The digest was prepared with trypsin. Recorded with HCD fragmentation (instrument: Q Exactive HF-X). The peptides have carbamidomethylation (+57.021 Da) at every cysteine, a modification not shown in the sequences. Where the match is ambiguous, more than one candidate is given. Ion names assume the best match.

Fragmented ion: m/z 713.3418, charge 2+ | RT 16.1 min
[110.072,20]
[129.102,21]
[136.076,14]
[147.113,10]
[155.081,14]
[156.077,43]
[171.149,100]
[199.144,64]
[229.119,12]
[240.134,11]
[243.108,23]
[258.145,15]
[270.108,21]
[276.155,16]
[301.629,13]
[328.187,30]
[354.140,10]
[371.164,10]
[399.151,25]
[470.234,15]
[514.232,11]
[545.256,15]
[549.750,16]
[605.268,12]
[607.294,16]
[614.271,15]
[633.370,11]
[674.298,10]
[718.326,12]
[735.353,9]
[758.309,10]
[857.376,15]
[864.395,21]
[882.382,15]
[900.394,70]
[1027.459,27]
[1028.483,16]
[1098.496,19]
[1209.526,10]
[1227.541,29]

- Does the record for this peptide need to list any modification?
  No modification to report.

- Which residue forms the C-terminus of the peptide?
  That is histidine (H).

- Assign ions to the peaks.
  156.077  y1
243.108  y2
371.164  y3
470.234  y4
607.294  y5
735.353  y6
864.395  y7
1027.459  y8
514.232  y8 2+
1098.496  y9
549.750  y9 2+
1227.541  y10
614.271  y10 2+
199.144  b2
328.187  b3
354.140  y3-NH3
718.326  y6-NH3
1209.526  y10-H2O
605.268  y10-H2O 2+
171.149  a2
229.119  internal-VE
110.072  imm H
136.076  imm Y

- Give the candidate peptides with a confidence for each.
  VVEAYEQHVQSH
Probability: 0.99

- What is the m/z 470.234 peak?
  The peak at m/z 470.234 belongs to y4, i.e. the last 4 residues (VQSH), charge 1+.

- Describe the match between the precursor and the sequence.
  Error in ppm: +0.4 (calculated m/z 713.3415).

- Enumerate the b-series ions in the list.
  b2 and b3.

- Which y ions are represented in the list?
  y1, y2, y3, y4, y5, y6, y7, y8, y9 and y10.